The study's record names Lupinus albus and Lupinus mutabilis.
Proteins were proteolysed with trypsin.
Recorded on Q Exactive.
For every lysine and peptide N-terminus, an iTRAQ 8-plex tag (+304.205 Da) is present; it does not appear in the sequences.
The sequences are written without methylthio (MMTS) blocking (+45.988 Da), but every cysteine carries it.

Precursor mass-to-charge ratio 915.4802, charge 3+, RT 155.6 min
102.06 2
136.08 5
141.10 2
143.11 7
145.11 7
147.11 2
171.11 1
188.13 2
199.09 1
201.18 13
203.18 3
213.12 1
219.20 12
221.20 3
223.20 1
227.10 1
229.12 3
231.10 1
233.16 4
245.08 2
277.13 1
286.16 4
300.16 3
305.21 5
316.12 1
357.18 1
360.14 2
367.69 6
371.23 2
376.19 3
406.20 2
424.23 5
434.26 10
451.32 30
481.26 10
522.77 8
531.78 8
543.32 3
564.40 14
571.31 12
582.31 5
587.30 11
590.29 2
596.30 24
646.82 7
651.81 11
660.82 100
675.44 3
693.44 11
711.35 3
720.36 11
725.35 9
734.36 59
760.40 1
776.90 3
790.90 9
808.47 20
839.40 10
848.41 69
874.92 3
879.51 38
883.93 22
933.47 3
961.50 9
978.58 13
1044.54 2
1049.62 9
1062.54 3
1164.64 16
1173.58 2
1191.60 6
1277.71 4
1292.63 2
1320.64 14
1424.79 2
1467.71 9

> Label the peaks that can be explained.
451.32  y1
564.40  y2
693.44  y3
808.47  y4
879.51  y5
978.58  y6
1049.62  y7
1164.64  y8
1277.71  y9
1424.79  y10
434.26  b1
571.31  b2
367.69  b3++
424.23  b4++
961.50  b5
481.26  b5++
531.78  b6++
1191.60  b7
596.30  b7++
1320.64  b8
660.82  b8++
1467.71  b9
734.36  b9++
790.90  b10++
848.41  b11++
883.93  b12++
933.47  b13++
675.44  y3-H2O
1044.54  b6-H2O
522.77  b6-H2O++
1173.58  b7-H2O
587.30  b7-H2O++
651.81  b8-H2O++
725.35  b9-H2O++
839.40  b11-H2O++
874.92  b12-H2O++
543.32  a2
229.12  internal ID
231.10  internal TE
245.08  internal N[Deamidated]E
300.16  internal IDA
316.12  internal AN[Deamidated]E
357.18  internal DAVA
360.14  internal TEE
136.08  imm(Y)
305.21  whole tag

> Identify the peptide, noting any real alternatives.
EHYLNTEEFIDAVAN[Deamidated]ELK [almost certain]

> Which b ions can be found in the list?
b1, b2, b3, b4, b5, b6, b7, b8, b9, b10, b11, b12 and b13.

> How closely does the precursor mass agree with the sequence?
Taking 915.4795 as the calculated m/z, the error equals +0.8 ppm.

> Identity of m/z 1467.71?
m/z 1467.71 is assigned as b9, that is, the first 9 residues (EHYLNTEEF), charge 1+.